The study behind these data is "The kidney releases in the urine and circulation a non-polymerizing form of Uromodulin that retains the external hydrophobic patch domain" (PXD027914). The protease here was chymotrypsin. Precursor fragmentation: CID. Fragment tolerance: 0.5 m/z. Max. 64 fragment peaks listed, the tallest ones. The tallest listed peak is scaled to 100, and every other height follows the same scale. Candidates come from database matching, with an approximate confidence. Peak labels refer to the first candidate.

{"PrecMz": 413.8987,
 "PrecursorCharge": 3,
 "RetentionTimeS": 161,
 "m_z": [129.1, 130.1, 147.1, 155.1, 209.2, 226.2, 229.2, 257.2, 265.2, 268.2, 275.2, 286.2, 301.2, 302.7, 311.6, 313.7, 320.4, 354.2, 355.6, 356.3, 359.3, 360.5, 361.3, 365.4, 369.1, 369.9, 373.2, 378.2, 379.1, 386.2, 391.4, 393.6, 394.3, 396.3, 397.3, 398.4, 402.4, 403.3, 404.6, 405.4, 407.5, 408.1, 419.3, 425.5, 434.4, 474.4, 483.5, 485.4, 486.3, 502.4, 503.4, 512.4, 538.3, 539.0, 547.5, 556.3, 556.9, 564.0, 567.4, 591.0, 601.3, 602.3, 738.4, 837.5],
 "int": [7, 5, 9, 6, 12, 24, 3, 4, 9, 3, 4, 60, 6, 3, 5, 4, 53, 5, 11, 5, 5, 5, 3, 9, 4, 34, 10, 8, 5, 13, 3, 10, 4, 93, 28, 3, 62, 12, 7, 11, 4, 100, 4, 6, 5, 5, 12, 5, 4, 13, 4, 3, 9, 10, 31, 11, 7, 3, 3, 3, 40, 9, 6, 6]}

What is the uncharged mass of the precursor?
It is 1238.674 Da, since (m/z − 1.00728) × 3 gives that value.

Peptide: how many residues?
Length: 10 residues.

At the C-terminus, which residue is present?
Glutamine, Q.

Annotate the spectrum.
408.1: parent-H2O+++, 320.4: y5++, 601.3: b5+, 369.9: b6++, 547.5: b9++, 226.2: b2-H2O+, 386.2: y3-NH3+, 502.4: y4+, 403.3: y3+, 483.5: b8++, 373.2: b3+, 602.3: b5+ iso1, 538.3: b9-H2O++, 365.4: b9+++, 147.1: y1+, 301.2: b5++, 738.4: b6+, 837.5: b7+, 485.4: y4-NH3+, 434.4: y7++, 275.2: y2+, 257.2: y2-H2O+, 503.4: y4+ iso1, 419.3: b7++

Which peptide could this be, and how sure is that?
RSEIDHVKKQ
ID confidence: 99%

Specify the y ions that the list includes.
y1, y2, y3, y4, y5 and y7.